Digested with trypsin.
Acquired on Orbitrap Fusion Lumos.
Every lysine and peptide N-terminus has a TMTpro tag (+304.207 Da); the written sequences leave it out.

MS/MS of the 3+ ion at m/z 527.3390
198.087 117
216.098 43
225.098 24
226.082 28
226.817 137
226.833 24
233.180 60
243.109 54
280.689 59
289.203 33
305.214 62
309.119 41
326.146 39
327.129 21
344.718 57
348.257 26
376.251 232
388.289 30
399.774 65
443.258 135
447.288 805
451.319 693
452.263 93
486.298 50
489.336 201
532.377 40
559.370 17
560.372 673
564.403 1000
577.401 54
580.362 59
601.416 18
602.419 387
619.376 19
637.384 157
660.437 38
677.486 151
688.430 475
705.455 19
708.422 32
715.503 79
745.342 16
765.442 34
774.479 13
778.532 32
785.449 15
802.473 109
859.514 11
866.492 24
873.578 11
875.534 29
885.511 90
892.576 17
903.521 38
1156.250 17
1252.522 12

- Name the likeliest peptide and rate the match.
  AALQNTILK
Reliability: 99%

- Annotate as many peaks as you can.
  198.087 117 internal NT-H2O
216.098 43 internal NT
225.098 24 unassigned
226.082 28 unassigned
226.817 137 unassigned
226.833 24 unassigned
233.180 60 unassigned
243.109 54 internal QN
280.689 59 unassigned
289.203 33 unassigned
305.214 62 cleaved tag
309.119 41 unassigned
326.146 39 unassigned
327.129 21 unassigned
344.718 57 unassigned
348.257 26 a1
376.251 232 b1
388.289 30 unassigned
399.774 65 unassigned
443.258 135 unassigned
447.288 805 b2
451.319 693 y1
452.263 93 unassigned
486.298 50 unassigned
489.336 201 unassigned
532.377 40 a3
559.370 17 unassigned
560.372 673 b3
564.403 1000 y2
577.401 54 unassigned
580.362 59 unassigned
601.416 18 unassigned
602.419 387 unassigned
619.376 19 unassigned
637.384 157 unassigned
660.437 38 a4
677.486 151 y3
688.430 475 b4
705.455 19 unassigned
708.422 32 unassigned
715.503 79 unassigned
745.342 16 unassigned
765.442 34 unassigned
774.479 13 a5
778.532 32 y4
785.449 15 b5-NH3
802.473 109 b5
859.514 11 unassigned
866.492 24 unassigned
873.578 11 unassigned
875.534 29 unassigned
885.511 90 b6-H2O
892.576 17 y5
903.521 38 b6
1156.250 17 unassigned
1252.522 12 unassigned

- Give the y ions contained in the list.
  y1, y2, y3, y4 and y5.

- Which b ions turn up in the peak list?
  b1, b2, b3, b4, b5 and b6.